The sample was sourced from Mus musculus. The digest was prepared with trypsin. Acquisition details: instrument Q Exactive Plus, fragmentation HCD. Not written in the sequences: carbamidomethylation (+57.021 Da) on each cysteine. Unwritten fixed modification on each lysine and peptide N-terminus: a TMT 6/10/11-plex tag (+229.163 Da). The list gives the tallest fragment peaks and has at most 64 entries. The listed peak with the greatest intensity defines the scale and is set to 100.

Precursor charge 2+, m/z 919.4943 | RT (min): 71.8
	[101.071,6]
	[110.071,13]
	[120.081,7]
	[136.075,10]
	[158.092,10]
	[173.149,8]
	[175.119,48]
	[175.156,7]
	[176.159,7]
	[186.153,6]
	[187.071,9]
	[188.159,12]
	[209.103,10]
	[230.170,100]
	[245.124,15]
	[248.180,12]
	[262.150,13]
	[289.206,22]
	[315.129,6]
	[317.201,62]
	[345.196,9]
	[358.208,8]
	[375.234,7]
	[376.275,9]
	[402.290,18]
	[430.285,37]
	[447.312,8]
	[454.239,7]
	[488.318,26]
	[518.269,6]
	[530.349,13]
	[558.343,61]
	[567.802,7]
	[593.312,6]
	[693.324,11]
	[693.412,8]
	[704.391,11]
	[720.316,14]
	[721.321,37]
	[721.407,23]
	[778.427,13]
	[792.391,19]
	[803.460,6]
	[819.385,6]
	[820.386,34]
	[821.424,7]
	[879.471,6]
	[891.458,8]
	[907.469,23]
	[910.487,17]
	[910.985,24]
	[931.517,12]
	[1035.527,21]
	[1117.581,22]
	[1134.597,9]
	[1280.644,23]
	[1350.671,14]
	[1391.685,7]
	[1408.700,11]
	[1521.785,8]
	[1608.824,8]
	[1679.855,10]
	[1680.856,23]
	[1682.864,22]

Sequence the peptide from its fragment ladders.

Neutral precursor mass: 1836.974 Da, from m/z 919.4943 at charge 2+.

y series, read from the C-terminus, beginning at water plus a proton (19.018):
y1 175.119: +156.101 = R
y2 262.150: +87.031 = S
y3 375.234: +113.084 = L/I
y4 488.318: +113.084 = L/I
y6 704.391: +216.073 = possibly D + T, or E + S
y7 803.460: +99.069 = V
y8 931.517: +128.057 = Q
y(n) 1117.581: +186.064 = possibly W, or A + D, or E + G
y(n) 1280.644: +163.063 = Y
y(n) 1408.700: +128.056 = Q
y(n) 1521.785: +113.085 = L/I
Taking the last y ion from MH+ leaves 316.20 = S with the terminal +229.16

b ions: N-terminus first, starting mass one proton (1.007):
b1 317.201: +316.194 = S with the terminal +229.16
b2 430.285: +113.084 = L/I
b3 558.343: +128.058 = Q
b4 721.407: +163.064 = Y
b5 778.427: +57.020 = G
b6 907.469: +129.042 = E
b7 1035.527: +128.058 = Q
b8 1134.597: +99.070 = V
b10 1350.671: +216.074 = possibly D + T, or E + S

From these steps alone: SLQYGEQV<gap 216.074>LLSR. L is written for L/I.

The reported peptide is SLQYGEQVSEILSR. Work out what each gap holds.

216.074 = SE (calculated 216.075)
The peptide's calculated mass is 1836.978 Da.

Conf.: 99%
Peaks accounted for:
imm Q	101.071
imm Y	136.075
y_1-NH3	158.092
y_1	175.119
int. GE	187.071
whole tag	230.170
y_2-NH3	245.124
y_2	262.150
a_1	289.206
int. GEQ	315.129
b_1	317.201
y_3-NH3	358.208
y_3	375.234
a_2	402.290
b_2	430.285
y_4	488.318
a_3	530.349
b_3	558.343
a_4	693.412
y_6	704.391
b_4	721.407
b_5	778.427
y_7	803.460
a_6	879.471
b_6	907.469
prec-H2O++	910.487
prec-NH3++	910.985
y_8	931.517
b_7	1035.527
y_10	1117.581
b_8	1134.597
y_11	1280.644
b_10	1350.671
y_12-NH3	1391.685
y_12	1408.700
y_13	1521.785